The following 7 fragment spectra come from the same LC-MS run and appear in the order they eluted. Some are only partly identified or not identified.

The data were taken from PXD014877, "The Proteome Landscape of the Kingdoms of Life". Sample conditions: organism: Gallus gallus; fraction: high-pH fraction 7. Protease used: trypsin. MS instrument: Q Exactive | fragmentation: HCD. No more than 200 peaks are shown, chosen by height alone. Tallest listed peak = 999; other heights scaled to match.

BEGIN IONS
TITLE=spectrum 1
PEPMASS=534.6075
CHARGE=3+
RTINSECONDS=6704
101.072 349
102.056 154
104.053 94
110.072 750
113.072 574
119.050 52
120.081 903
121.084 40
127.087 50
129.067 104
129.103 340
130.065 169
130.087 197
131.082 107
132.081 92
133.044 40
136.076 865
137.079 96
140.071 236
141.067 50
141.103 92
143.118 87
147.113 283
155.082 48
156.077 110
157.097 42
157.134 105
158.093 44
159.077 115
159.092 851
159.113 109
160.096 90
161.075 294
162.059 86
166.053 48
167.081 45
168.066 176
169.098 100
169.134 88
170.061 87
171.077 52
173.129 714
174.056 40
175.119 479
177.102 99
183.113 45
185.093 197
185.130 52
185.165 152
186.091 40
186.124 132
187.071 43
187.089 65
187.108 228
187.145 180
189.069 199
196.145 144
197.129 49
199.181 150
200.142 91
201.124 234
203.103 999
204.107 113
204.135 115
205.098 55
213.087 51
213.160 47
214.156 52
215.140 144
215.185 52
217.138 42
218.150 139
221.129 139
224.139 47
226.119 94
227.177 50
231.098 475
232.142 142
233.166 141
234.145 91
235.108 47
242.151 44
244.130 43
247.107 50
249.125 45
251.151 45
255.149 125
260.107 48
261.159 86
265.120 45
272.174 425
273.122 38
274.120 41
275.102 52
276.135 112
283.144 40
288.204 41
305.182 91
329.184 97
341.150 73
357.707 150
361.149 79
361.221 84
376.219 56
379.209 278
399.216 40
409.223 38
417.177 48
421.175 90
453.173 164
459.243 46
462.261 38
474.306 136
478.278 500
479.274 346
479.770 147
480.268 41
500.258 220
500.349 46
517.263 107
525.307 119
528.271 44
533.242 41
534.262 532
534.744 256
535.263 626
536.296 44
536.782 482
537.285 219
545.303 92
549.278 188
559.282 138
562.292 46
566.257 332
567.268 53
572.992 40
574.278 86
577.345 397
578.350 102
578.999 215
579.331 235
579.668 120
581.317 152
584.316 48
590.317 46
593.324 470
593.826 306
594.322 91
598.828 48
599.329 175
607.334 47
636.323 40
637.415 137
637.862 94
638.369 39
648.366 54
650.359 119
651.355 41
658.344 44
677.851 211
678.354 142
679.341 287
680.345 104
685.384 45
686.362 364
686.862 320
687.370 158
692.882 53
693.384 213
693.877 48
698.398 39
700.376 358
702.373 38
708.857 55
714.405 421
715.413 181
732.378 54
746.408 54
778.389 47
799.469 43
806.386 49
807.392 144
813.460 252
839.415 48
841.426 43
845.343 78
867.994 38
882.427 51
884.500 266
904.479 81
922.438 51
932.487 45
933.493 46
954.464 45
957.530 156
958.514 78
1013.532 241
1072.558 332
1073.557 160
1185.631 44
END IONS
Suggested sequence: TEWLDGK(cm)HVVFGR (prob. 75%); other (prob. 25%)
Marked peaks: a2 = 203.103, immonium F = 120.081, immonium W = 159.092, immonium H = 110.072, y4 = 478.278, y9^2 = 536.782, y1 = 175.119, b2 = 231.098, y10^2 = 593.324, y6 = 714.405, y5 = 577.345, y11^2 = 686.362, y8^2 = 479.274, y9 = 1072.558, y11^2 iso1 = 686.862, y10^2 iso1 = 593.826, y3 = 379.209, y9^2 iso1 = 537.285, y11-NH3^2 = 677.851, y6 iso1 = 715.413, y9 iso1 = 1073.557, y11^2 iso2 = 687.370, y8 = 957.530, immonium E = 102.056, y6^2 = 357.707, y11-NH3^2 iso1 = 678.354, y2 = 232.142, a2 iso1 = 204.107, y5 iso1 = 578.350, y10^2 iso2 = 594.322, immonium W iso1 = 160.096, b2-H2O = 213.087, y10-H2O^2 = 584.316, b3 = 417.177, y10 = 1185.631, y1-NH3 = 158.093, y9-NH3^2 = 528.271, immonium F iso1 = 121.084

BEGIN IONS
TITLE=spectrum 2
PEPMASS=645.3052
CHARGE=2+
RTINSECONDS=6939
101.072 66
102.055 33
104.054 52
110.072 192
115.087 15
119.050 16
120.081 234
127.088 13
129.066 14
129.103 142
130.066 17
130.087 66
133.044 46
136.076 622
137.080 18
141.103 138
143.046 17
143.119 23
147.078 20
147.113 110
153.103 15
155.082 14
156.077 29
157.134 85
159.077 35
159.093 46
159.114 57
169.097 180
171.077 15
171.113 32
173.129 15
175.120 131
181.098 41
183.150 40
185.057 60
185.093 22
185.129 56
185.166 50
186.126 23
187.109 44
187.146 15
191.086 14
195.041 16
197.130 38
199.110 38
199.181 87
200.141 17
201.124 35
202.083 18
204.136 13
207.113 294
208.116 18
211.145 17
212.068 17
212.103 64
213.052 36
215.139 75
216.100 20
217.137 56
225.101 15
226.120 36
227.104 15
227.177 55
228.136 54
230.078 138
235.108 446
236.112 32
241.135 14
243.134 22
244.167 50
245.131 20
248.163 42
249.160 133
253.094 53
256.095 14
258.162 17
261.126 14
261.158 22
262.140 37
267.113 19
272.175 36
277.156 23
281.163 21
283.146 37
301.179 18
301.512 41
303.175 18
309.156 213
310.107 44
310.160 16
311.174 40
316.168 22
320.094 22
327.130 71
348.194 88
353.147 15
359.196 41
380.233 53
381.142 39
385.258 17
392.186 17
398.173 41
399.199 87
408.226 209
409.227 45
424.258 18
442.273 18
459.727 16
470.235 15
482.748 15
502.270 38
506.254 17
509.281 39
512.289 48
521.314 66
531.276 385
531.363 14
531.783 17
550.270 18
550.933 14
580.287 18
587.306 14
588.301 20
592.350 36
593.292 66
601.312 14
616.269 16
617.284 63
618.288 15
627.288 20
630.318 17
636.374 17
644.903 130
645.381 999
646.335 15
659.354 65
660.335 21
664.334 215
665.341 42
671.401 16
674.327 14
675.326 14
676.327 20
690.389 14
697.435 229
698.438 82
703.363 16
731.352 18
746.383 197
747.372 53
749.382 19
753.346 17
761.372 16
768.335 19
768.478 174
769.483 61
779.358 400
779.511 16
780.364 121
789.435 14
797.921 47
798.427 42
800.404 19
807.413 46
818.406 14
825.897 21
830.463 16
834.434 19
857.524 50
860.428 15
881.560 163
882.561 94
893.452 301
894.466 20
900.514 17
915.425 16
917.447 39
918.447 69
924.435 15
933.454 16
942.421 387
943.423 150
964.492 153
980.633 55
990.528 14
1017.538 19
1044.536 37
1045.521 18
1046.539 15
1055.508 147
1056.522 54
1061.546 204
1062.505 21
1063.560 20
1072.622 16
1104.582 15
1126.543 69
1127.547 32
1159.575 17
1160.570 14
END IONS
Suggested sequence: YALYDAS(-h2o)FETK (prob. 45%); YALYDASFE(-h2o)TK (prob. 40%); other (prob. 15%)
Marked peaks under the best match: immonium Y = 136.076, b2 = 235.108, y7 = 779.358, y8 = 942.421, a2 = 207.113, immonium F = 120.081, y6 = 664.334, y8 iso1 = 943.423, y9 = 1055.508, y1-H2O = 129.103, y7 iso1 = 780.364, y1 = 147.113, b3 = 348.194, y10 = 1126.543, y5 = 593.292, y1-NH3 = 130.087, y6 iso1 = 665.341, y2 = 248.163, y3-H2O = 359.196, immonium E = 102.055, y10 iso1 = 1127.547, b2 iso1 = 236.112, immonium Y iso1 = 137.080, a2 iso1 = 208.116, int DAS(-h2o) = 256.095

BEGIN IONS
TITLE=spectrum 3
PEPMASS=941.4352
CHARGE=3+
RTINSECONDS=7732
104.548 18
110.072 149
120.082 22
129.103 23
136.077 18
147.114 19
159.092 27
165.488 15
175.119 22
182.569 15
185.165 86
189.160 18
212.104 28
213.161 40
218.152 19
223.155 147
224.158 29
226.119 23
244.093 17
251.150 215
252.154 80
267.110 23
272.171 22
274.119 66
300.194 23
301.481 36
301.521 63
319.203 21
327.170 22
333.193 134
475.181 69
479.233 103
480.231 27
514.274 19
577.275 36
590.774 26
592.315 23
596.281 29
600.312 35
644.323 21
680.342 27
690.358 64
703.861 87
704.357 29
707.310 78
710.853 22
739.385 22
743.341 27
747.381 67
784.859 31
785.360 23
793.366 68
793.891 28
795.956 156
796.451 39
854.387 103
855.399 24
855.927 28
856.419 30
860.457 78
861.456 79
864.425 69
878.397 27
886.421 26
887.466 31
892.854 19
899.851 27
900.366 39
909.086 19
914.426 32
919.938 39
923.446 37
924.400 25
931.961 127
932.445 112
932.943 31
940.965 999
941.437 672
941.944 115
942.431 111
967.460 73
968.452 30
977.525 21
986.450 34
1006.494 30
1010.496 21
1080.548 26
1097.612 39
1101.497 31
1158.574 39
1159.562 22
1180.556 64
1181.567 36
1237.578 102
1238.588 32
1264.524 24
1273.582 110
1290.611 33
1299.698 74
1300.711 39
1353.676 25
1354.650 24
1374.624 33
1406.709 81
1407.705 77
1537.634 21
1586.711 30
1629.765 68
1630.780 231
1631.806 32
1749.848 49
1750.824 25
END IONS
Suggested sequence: HEGPGVLSM(ox)ANAGPNTN(deam)GSQFFIC(cam)TAK (prob. 95%)
Share of listed intensity explained: 27%
Marked peaks: prec^3 = 941.437, immonium H = 110.072, y11 = 1273.582, y4 = 479.233, b13 = 1237.578, y14^2 = 793.366, b12 = 1180.556, b7 = 690.358, y10 = 1158.574, b12 iso1 = 1181.567, b6 = 577.275, y12 = 1374.624, y17^2 = 914.426, b13 iso1 = 1238.588, y14-NH3^2 = 784.859, int GPG = 212.104, y4 iso1 = 480.231, b12^2 = 590.774, int AGP = 226.119, y5 = 592.315, y14-NH3^2 iso1 = 785.360, int VLS = 300.194, y1-H2O = 129.103, b2 = 267.110, y6 = 739.385, immonium F = 120.082, y3 = 319.203, y1 = 147.114, y2 = 218.152

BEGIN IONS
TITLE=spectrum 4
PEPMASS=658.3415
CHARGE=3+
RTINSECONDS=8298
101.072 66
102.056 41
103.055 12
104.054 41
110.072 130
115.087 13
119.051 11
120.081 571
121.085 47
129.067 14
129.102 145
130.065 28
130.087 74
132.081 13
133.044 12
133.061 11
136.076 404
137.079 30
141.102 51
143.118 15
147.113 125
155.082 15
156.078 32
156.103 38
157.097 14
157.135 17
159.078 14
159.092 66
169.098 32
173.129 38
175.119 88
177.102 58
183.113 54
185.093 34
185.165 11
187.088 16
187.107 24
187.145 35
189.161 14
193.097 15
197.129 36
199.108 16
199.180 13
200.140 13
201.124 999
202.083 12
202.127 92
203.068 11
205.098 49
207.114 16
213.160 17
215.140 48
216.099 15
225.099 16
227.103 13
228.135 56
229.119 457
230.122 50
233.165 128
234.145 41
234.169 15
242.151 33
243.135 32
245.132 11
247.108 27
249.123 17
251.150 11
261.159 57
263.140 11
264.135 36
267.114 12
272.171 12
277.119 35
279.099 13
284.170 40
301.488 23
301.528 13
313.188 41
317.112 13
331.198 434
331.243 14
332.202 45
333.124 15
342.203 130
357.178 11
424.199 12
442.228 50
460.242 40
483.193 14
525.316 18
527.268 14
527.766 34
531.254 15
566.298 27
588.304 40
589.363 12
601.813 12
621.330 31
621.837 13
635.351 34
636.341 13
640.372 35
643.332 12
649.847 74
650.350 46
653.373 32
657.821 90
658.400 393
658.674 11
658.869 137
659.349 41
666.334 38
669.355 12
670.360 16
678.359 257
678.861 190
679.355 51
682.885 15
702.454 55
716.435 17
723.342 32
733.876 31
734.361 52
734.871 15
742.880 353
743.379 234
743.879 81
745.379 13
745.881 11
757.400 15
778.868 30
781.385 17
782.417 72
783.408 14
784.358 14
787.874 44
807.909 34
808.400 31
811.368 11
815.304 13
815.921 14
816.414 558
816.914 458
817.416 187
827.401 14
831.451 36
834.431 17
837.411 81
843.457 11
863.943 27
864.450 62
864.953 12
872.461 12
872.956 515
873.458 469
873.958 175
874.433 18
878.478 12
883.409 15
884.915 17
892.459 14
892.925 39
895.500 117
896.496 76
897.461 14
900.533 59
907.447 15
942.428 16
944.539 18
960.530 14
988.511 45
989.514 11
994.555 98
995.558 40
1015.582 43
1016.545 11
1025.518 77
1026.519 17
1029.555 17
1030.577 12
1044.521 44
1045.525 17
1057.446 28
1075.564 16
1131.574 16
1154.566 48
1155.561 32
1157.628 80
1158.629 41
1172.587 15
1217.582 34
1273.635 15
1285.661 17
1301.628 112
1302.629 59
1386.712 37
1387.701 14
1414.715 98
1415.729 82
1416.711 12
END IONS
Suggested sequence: DILFEGGPRPW(kyn)IQEPSK (prob. 85%); other (prob. 15%)
Share of listed intensity explained: 61%
Marked peaks: a2 = 201.124, immonium F = 120.081, y14^2 = 816.414, y15^2 = 872.956, y15^2 iso1 = 873.458, y14^2 iso1 = 816.914, b2 = 229.119, y3 = 331.198, y13^2 = 742.880, y12^2 = 678.359, y13^2 iso1 = 743.379, y12^2 iso1 = 678.861, y14^2 iso2 = 817.416, y15^2 iso2 = 873.958, y1-H2O = 129.102, b3 = 342.203, int LF-CO = 233.165, y1 = 147.113, a2 iso1 = 202.127, y13^2 iso2 = 743.879, y11^2 = 649.847, y1-NH3 = 130.087, immonium Q = 101.072, immonium W = 159.092, y15-NH3^2 = 864.450, int LF = 261.159, y13-NH3^2 = 734.361, b2 iso1 = 230.122, y4-H2O = 442.228, immonium F iso1 = 121.085, y11^2 iso1 = 650.350, y3 iso1 = 332.202, y8 = 988.511, y3-H2O = 313.188, immonium E = 102.056, y2 = 234.145, y4 = 460.242, y5 = 588.304, int FE = 277.119, int PS = 185.093, y14-NH3^2 = 807.909, int IQ = 242.151, y13-H2O^2 = 733.876, y15-H2O^2 = 863.943, y7-NH3 = 874.433, int FE-CO = 249.123, int EP-CO = 199.108, int GP = 155.082, int LF-CO iso1 = 234.169, b13^2 = 757.400, y3-H2O^2 = 157.097, int EP = 227.103, y15-NH3^2 iso1 = 864.953, y12-H2O^2 = 669.355, y8 iso1 = 989.514

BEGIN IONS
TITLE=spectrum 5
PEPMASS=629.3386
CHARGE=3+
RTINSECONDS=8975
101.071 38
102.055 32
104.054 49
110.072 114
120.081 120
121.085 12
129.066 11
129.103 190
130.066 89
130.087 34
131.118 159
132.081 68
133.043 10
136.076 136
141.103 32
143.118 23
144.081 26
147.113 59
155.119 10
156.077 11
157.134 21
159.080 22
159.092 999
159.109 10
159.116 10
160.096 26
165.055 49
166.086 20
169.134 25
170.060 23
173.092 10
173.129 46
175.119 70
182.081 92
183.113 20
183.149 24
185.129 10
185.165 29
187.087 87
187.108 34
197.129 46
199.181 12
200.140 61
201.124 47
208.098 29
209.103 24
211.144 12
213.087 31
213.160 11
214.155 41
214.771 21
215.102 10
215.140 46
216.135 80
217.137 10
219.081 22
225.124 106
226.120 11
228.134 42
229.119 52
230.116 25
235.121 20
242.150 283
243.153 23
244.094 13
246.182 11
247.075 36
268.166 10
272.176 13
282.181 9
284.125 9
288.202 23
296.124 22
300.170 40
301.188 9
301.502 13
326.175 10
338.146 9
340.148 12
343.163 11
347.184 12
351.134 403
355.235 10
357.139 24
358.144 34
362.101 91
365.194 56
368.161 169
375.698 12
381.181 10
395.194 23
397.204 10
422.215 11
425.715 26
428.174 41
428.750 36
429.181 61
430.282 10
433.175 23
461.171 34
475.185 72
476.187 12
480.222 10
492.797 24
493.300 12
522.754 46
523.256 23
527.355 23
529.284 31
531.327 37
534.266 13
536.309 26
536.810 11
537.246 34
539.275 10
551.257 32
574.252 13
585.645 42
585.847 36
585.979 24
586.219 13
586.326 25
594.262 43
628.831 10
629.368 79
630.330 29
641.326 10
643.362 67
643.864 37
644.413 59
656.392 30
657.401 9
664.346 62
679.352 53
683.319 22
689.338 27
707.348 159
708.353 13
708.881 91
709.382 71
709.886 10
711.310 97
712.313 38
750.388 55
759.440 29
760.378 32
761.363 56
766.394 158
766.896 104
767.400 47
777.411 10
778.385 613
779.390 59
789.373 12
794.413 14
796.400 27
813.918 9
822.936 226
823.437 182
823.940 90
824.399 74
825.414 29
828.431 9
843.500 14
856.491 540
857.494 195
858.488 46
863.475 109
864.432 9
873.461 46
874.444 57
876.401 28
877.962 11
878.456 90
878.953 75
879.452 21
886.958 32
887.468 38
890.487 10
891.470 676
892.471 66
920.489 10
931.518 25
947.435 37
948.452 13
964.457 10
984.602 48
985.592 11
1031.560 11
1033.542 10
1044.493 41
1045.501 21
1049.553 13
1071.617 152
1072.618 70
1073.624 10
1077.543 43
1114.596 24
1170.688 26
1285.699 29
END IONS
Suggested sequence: IQIDMDVSKPDLTAALR (prob. 99%)
Share of listed intensity explained: 30%
Marked peaks: y8 = 856.491, b2 = 242.150, y15^2 = 822.936, y8 iso1 = 857.494, y15^2 iso1 = 823.437, y14^2 = 766.394, y10 = 1071.617, b2-NH3 = 225.124, y14^2 iso1 = 766.896, y13^2 = 708.881, int DMD = 362.101, y16-NH3^2 = 878.456, y15^2 iso2 = 823.940, y16-NH3^2 iso1 = 878.953, int IDMD = 475.185, y13^2 iso1 = 709.382, y10 iso1 = 1072.618, y1 = 175.119, y12^2 = 643.362, y6 = 644.413, immonium M = 104.054, y14^2 iso2 = 767.400, a2 = 214.155, immonium Q = 101.071, y12^2 iso1 = 643.864, y5 = 531.327, y11^2 = 585.847, y8^2 = 428.750, int DMDV = 461.171, y16^2 = 886.958, y7 = 759.440, y11 = 1170.688, y10^2 = 536.309, y9^2 = 492.797, y2 = 288.202, b2 iso1 = 243.153, int MDVS = 433.175, y16-NH3^2 iso2 = 879.452, int IDMD iso1 = 476.187, y9^2 iso1 = 493.300, y16-H2O^2 = 877.962, y10^2 iso1 = 536.810, b3 = 355.235, y4 = 430.282, y10 iso2 = 1073.624, y13^2 iso2 = 709.886

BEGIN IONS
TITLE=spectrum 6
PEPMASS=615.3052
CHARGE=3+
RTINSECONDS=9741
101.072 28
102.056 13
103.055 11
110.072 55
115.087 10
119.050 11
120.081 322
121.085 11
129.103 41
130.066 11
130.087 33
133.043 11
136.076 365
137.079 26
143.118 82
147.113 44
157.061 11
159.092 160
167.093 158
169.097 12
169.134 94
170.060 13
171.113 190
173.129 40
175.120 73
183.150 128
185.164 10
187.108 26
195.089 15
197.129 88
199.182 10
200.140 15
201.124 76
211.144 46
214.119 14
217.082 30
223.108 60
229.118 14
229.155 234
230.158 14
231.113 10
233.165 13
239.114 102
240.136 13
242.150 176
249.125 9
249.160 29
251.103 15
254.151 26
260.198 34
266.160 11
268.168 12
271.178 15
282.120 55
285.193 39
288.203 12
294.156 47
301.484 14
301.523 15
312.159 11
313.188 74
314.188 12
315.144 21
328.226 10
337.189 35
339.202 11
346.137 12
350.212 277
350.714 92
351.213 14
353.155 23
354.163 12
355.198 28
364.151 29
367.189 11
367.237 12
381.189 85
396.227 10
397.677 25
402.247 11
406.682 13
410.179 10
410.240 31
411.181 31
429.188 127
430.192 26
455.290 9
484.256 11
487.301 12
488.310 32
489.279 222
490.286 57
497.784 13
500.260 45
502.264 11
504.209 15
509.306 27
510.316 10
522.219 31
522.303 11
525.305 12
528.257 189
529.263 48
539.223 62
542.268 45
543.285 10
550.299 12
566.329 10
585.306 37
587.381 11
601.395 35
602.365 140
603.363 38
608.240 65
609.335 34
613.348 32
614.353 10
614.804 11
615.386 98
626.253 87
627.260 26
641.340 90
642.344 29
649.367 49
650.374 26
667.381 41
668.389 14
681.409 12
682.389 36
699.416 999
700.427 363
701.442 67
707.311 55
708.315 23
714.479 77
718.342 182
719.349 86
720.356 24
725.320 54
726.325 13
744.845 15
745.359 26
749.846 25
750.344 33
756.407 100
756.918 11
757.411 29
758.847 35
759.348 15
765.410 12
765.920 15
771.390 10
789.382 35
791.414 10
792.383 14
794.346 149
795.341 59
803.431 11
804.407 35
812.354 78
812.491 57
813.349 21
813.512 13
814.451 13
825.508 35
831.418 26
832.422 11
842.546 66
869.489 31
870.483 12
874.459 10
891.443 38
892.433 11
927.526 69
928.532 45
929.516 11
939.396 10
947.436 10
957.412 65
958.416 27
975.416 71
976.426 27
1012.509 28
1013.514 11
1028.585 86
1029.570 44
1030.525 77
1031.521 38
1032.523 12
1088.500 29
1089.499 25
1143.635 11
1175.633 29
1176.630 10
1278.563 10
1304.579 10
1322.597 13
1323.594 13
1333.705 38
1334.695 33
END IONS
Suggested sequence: THNGESVSYLFSH(cam)VPL (prob. 65%); THNGESVSYLFSH(cam)VPI (prob. 5%); other (prob. 30%)
Marked peaks under the best match: immonium Y = 136.076, immonium F = 120.081, y2 = 229.155, int FSH(cam)V = 528.257, b8-H2O = 794.346, int FSH(cam) = 429.188, b2 = 239.114, y6 = 756.407, b6 = 626.253, int SH(cam)V = 381.189, b8 = 812.354, b9 = 975.416, b6-H2O = 608.240, b9-H2O = 957.412, b5 = 539.223, b7-H2O = 707.311, immonium H = 110.072, b7 = 725.320, int FSH(cam)V iso1 = 529.263, y2-H2O = 211.144, int LFSH(cam) = 542.268, b13^2 = 758.847, y5 = 609.335, b13-H2O^2 iso1 = 750.344, y7 = 869.489, int FSH(cam)-H2O = 411.181, b10 = 1088.500, y6 iso1 = 757.411, b9-H2O iso1 = 958.416, b9 iso1 = 976.426, int FSH(cam) iso1 = 430.192, b6 iso1 = 627.260, immonium Y iso1 = 137.079, b8-H2O^2 = 397.677, b10 iso1 = 1089.499, b13-H2O^2 = 749.846, b7-H2O iso1 = 708.315, b3 = 353.155, b13^2 iso1 = 759.348, y2 iso1 = 230.158, b12 iso1 = 1323.594, immonium E = 102.056, b8^2 = 406.682, b12 = 1322.597, b7 iso1 = 726.325, b3 iso1 = 354.163, y4 = 522.303, immonium F iso1 = 121.085, b12-H2O = 1304.579, y3 = 328.226, b4 = 410.179

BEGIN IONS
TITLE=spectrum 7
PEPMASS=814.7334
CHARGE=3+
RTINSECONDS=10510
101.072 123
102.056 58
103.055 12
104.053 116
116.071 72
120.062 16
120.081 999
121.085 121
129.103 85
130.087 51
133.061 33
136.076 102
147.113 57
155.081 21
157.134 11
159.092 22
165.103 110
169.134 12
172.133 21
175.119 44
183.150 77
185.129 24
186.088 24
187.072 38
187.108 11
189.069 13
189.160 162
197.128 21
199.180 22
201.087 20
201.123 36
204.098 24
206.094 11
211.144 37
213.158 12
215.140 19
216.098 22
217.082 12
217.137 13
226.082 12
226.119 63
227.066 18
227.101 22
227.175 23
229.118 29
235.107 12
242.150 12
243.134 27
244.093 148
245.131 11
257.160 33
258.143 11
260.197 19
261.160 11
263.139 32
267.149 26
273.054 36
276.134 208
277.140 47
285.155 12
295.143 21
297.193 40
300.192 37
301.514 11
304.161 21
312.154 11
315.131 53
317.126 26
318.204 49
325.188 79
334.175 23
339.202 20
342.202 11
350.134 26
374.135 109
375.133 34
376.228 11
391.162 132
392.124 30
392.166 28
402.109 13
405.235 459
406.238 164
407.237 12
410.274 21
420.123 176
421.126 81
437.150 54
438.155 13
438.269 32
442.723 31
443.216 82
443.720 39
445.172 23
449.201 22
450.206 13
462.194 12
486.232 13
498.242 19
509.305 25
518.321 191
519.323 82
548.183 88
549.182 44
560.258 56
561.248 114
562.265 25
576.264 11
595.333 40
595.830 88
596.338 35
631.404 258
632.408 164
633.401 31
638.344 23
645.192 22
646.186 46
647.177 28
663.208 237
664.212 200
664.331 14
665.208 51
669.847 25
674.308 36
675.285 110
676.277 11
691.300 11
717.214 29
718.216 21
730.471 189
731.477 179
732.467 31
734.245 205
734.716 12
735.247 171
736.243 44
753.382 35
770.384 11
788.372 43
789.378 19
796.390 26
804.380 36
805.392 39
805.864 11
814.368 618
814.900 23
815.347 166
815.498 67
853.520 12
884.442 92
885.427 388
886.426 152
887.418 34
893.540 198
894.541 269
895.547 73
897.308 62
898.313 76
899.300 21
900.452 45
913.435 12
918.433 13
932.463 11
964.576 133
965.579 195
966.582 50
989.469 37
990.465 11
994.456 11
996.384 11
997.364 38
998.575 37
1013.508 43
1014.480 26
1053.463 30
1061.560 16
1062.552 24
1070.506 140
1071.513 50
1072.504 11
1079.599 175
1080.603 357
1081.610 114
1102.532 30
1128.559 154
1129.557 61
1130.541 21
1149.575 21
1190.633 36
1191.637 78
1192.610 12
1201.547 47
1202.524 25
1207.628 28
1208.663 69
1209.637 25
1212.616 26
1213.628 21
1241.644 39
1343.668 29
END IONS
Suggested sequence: GPAVLAEDFLDIMGQPIN(deam)PQC(cam)R (prob. 70%); GPAVLAEDFLDIMGQPINPQ(deam)C(cam)R (prob. 25%)
Marked peaks under the best match: immonium F = 120.081, y7 = 885.427, b11 = 1128.559, y7 iso1 = 886.426, y9 = 1070.506, immonium Q = 101.072, immonium F iso1 = 121.085, immonium M = 104.053, y5 = 675.285, y7^2 = 443.216, b4 = 325.188, b3 = 226.119, b11 iso1 = 1129.557, immonium E = 102.056, y4 = 560.258, y9 iso1 = 1071.513, y10 = 1201.547, b9 = 900.452, y1 = 175.119, y6 = 788.372, a4 = 297.193, y7^2 iso1 = 443.720, b12 = 1241.644, b8 = 753.382, b5 = 438.269, int MGQ = 317.126, b6 = 509.305, a5 = 410.274, b2 = 155.081, int QPI = 339.202, y6 iso1 = 789.378, y17-NH3^2 = 994.456, int LDI = 342.202